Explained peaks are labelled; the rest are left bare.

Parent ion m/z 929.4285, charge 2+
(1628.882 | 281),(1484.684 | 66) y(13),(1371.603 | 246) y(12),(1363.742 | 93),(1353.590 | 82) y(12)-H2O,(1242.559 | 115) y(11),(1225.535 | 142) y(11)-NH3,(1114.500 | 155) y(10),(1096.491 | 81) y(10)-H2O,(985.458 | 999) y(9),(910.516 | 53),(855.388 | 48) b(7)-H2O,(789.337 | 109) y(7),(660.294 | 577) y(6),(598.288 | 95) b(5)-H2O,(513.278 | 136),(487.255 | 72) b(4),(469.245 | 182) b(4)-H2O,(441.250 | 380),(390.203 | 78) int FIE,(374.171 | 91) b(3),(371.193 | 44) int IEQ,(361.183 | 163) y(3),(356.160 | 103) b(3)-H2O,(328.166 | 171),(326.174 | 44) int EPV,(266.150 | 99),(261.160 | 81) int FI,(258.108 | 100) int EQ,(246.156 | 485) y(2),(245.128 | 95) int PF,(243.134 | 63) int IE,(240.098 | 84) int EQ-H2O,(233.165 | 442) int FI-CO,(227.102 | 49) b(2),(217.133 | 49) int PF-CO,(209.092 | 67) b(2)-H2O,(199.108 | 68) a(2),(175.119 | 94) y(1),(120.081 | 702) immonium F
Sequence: EPFIEQEPVEPSDDAR (firm)
Monoisotopic mass: 1856.8428 Da; Precursor mass error: -0.2 ppm; Intensity explained: 83%; Cleavages seen: 11 of 15; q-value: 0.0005

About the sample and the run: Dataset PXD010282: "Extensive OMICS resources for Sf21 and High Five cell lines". Species in the dataset: Spodoptera frugiperda and Trichoplusia ni. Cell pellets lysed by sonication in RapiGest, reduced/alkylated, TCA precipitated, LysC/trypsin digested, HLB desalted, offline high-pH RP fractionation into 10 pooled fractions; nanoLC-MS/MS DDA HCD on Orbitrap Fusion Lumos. Experimental condition: strain: Sf21; material: cells; extract: tryptic peptides, high pH reversed-phase prefractionated; method: MaxQuant Andromeda peak list, HCD FTMS. The sample was digested using trypsin. These are deconvoluted peaks, so an ion of higher charge, the precursor included, can appear at its 1+ m/z.